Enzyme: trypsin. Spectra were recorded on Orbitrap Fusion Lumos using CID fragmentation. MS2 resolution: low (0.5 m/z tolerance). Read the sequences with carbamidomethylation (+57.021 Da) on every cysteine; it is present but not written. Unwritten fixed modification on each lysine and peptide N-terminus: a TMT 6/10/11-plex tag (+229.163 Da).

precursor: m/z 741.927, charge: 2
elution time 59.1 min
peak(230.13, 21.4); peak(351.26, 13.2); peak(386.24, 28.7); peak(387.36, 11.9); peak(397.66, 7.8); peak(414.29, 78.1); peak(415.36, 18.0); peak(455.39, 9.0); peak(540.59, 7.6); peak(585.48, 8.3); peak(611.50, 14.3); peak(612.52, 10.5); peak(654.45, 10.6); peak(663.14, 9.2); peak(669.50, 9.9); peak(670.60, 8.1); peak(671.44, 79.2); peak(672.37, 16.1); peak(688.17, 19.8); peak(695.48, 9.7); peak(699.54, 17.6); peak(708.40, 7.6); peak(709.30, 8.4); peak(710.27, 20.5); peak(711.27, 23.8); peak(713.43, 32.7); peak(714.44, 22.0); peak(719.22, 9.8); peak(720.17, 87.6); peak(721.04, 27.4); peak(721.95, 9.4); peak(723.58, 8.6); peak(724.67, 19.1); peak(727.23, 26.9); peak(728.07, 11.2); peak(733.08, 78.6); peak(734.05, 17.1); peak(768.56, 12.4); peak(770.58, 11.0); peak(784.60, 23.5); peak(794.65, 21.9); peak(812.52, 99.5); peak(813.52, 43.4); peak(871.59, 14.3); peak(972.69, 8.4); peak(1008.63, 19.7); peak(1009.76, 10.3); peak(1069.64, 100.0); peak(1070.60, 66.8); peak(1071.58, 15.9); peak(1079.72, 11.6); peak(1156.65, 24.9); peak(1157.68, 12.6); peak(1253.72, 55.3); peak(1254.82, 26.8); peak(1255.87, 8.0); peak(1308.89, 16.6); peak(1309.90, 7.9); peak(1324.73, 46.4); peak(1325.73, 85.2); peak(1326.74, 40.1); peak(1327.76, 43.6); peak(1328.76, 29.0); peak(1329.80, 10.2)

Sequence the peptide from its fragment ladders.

The precursor ion (m/z 741.927, charge 2+) has a neutral mass of 1481.839 Da.

y fragments, read from the C-terminus, starting with one water and one proton (19.018):
y(n) 671.44: +652.42 = an unread stretch
y(n) 770.58: +99.14 = V
y(n) 871.59: +101.01 = T
y(n) 972.69: +101.10 = T
y(n) 1069.64: +96.95 = P
y(n) 1156.65: +87.01 = S
Interval from the last y ion to the full peptide (MH+): 326.20 = P with the terminal +229.16

The b series is read from the N-terminus and starts from a proton (1.007):
b2 414.29: +413.28 = possibly A + L/I, or P + S, after taking off the terminal +229.16 (order not shown)
b(n) 713.43: +299.14 = possibly L/I + W (order not shown)
b(n) 812.52: +99.09 = V
b(n) 1008.63: +196.11 = possibly P + V (order not shown)
b(n) 1079.72: +71.09 = A
b(n) 1308.89: +229.17 = possibly D + N, or Q + T (order not shown)
From the end of the b ladder to the whole peptide (MH+, less water): 155.95 = R

These singly charged ions give only part of the sequence: PSPTTV[196.11 Da]A[229.17 Da]R.

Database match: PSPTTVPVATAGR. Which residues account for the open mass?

Gap 196.11 -> PV (196.121)
Gap 229.17 -> TAG (229.106)
The whole peptide comes to 1481.840 Da, against 1481.839 measured.

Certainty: near certain
Peaks accounted for: 671.44 -> y7, 770.58 -> y8, 871.59 -> y9, 972.69 -> y10, 1069.64 -> y11, 1156.65 -> y12, 414.29 -> b2, 713.43 -> b5, 812.52 -> b6, 1008.63 -> b8, 1079.72 -> b9, 1308.89 -> b12, 695.48 -> b5-H2O, 386.24 -> a2 or y4-H2O, 733.08 -> prec-H2O++, 415.36 -> b2 iso1, 672.37 -> y7 iso1, 813.52 -> b6 iso1, 1009.76 -> b8 iso1, 1070.60 -> y11 iso1, 1157.68 -> y12 iso1, 1309.90 -> b12 iso1